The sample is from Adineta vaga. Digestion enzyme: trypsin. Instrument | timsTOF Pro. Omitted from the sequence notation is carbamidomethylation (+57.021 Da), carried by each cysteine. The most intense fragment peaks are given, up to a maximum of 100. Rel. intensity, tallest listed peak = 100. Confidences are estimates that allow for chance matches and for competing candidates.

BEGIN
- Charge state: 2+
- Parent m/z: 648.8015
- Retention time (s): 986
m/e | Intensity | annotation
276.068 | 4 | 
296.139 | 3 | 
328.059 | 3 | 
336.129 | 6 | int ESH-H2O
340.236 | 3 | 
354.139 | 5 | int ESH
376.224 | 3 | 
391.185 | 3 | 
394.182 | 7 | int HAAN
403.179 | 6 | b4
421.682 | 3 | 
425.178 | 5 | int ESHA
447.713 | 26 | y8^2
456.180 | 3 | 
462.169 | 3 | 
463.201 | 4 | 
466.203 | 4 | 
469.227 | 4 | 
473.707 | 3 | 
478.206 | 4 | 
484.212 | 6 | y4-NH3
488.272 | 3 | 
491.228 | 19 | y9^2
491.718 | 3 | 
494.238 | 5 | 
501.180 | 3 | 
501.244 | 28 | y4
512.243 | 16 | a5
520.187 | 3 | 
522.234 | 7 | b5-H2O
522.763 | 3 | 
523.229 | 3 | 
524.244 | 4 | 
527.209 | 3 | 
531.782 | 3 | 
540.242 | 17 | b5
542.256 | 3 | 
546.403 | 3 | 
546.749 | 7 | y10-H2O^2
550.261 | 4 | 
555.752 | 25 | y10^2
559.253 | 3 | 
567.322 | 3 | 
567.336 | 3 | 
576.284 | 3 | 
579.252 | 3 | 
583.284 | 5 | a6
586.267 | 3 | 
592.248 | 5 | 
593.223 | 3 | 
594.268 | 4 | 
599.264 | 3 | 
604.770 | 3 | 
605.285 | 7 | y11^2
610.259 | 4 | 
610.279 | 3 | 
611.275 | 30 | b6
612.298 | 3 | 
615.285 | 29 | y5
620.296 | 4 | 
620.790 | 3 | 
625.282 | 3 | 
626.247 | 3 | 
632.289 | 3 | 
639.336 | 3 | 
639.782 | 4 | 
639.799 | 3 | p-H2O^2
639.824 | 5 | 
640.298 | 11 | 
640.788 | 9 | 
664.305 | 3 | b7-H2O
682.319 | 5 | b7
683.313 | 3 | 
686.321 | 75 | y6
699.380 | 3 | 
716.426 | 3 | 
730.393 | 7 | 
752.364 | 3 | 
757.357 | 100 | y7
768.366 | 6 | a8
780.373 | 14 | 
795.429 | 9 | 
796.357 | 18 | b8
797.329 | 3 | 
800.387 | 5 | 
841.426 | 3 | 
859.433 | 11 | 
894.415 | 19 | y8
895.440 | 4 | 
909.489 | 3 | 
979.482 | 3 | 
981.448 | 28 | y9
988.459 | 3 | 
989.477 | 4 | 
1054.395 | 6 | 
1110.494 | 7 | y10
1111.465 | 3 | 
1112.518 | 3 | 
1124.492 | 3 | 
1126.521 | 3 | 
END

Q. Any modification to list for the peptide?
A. No, nothing to report.

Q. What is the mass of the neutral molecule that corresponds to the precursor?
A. (m/z − 1.00728) × 2 = 1295.588 Da.

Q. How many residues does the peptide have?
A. 12 residues long.

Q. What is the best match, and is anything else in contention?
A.
1. SVESHAANPNDR - 99%

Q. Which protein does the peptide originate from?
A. Importin N-terminal domain-containing protein (EDS130_LOCUS27119, A0A814YVL5, Adineta ricciae), residues 564 to 575 (other genes whose proteins hold it: 3).

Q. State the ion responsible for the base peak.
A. m/z 757.357 is labelled y7, which refers to the last 7 residues (AANPNDR), charge 1+.

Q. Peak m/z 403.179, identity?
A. m/z 403.179 is assigned as b4, that is, the first 4 residues (SVES), charge 1+.